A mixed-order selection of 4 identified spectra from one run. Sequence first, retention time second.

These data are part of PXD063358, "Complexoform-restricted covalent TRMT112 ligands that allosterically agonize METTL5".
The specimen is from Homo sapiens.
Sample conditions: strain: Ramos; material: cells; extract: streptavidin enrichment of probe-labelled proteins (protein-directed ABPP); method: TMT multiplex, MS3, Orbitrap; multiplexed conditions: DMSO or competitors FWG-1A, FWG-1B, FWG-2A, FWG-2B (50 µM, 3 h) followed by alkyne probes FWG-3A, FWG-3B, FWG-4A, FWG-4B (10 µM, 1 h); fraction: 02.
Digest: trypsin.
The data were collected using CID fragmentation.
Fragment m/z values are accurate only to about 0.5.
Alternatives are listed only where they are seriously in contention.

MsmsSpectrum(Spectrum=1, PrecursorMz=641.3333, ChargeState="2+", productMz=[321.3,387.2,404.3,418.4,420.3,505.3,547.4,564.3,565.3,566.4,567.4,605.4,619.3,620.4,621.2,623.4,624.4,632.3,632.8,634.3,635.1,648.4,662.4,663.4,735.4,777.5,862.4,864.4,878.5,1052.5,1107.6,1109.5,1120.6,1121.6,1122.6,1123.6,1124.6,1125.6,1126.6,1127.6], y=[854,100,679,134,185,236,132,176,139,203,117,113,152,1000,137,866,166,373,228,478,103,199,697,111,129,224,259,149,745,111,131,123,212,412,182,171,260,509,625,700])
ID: [TMTpro]-LEDTDQTR - 95%
What each peak is:
387.2	y3-NH3
404.3	y3
418.4	b1
547.4	b2
620.4	y5
621.2	y5 isotope
632.3	precursor-H2O^2
634.3	a3
662.4	b3
663.4	b3 isotope
735.4	y6
864.4	y7
878.5	b5
1107.6	b7
Recorded at 133.6 min

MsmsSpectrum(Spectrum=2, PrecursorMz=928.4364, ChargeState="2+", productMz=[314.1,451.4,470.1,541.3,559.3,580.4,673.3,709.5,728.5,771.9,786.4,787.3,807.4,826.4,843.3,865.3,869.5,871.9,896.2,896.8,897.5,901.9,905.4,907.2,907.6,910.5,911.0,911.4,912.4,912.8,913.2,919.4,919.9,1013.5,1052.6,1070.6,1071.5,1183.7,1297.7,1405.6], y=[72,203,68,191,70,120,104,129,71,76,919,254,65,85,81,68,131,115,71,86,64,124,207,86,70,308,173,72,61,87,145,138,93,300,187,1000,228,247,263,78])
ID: [Acetyl]-AEASSANLGSGC[Carbamidomethyl]EEK[TMTpro] - 99%
What each peak is:
314.1	b3
451.4	y1
470.1	b5-H2O
541.3	b6-H2O
559.3	b6
580.4	y2
673.3	b7
709.5	y3
728.5	y11^2
771.9	y12^2
786.4	b8
787.3	b8 isotope
807.4	y13^2
826.4	b9-NH3
843.3	b9
869.5	y4
871.9	y14^2
919.4	precursor-H2O^2
1013.5	y6
1052.6	y7-H2O
1070.6	y7
1071.5	y7 isotope
1183.7	y8
1297.7	y9
1405.6	b14
Recorded at 63.0 min

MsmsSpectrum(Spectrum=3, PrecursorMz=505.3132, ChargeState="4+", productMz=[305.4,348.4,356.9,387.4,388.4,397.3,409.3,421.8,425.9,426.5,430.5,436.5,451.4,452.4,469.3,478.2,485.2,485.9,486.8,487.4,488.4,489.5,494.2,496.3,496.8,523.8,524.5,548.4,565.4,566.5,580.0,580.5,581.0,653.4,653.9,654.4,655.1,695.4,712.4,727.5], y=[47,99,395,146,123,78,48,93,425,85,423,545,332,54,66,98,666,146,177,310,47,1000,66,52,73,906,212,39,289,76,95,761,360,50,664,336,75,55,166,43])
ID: [TMTpro]-IK[TMTpro]PVLM[Oxidation]M[Oxidation]NK[TMTpro] - 99%
What each peak is:
356.9	y3^2
425.9	b2^2
430.5	y4^2
451.4	y1
452.4	y1 isotope
486.8	y5^2
523.8	b4^2
548.4	y2-NH3
565.4	y2
566.5	y2 isotope
580.5	b5^2
653.9	b6^2
695.4	y3-NH3
712.4	y3
727.5	b7^2
Recorded at 170.6 min

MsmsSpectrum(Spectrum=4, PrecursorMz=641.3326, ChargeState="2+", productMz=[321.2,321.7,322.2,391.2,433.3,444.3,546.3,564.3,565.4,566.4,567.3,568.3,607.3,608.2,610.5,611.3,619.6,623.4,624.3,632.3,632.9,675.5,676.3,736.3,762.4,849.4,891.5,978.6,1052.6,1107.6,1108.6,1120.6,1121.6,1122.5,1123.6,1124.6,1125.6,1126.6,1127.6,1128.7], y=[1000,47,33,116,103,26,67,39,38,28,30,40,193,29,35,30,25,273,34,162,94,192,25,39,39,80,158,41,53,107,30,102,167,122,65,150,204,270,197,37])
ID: [TMTpro]-QIESESER - 99%
What each peak is:
391.2	y3
433.3	b1
546.3	b2
607.3	y5
608.2	y5 isotope
632.3	precursor-H2O^2
675.5	b3
676.3	b3 isotope
736.3	y6
762.4	b4
849.4	y7
891.5	b5
978.6	b6
1107.6	b7
1108.6	b7 isotope
Recorded at 126.5 min